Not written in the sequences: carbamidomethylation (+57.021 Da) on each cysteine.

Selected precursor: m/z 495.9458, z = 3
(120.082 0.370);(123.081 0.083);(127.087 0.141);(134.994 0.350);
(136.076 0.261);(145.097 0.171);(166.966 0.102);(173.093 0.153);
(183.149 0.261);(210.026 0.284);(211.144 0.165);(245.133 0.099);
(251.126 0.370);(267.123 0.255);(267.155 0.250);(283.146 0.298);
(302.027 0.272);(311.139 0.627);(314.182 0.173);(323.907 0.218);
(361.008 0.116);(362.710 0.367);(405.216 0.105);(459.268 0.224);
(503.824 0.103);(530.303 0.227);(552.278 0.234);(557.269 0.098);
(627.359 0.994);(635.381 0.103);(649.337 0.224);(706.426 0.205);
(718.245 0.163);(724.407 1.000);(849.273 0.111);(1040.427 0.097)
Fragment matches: 724.407 is y8, 627.359 is y7, 311.139 is b2, 120.082 is imm F, 362.710 is y8^2+, 283.146 is a2, 136.076 is imm Y, 183.149 is int. PL-28, 552.278 is b4, 530.303 is y6, 459.268 is y5, 649.337 is b5, 314.182 is y7^2+, 211.144 is int. PL, 405.216 is int. YLQ
Putative IDs:
#1 FYLQPLPPAAAAAR | 0.99
PTMs: none
Chemical formula: C71H108N18O17
Precursor error: +1.1 ppm
Intensity explained: 60%
Cleavages seen: 7 of 13
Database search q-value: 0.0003
Protein match: Uncharacterized protein (BRADI_1g25430v3, A0A2K2DL14)
Organism: Brachypodium distachyon
Measured neutral mass: 1484.816 Da

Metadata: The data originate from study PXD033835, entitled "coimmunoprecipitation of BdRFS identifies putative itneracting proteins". Derived from Brachypodium distachyon. The study looks for proteins that interact with the Brachypodium distachyon Regulator of Stress and Flowering protein (BdRFS) in healthy leaf tissue. An N-terminally His-SUMO-tagged BdRFS, truncated by its first 45 residues to make it soluble, was used as bait for co-immunoprecipitation, and the eluted proteins were identified by LC-MS/MS. Proteins were proteolysed with trypsin. Mass spectrometer: Q Exactive HF. The software merged each recognised isotope cluster into one peak at charge 1.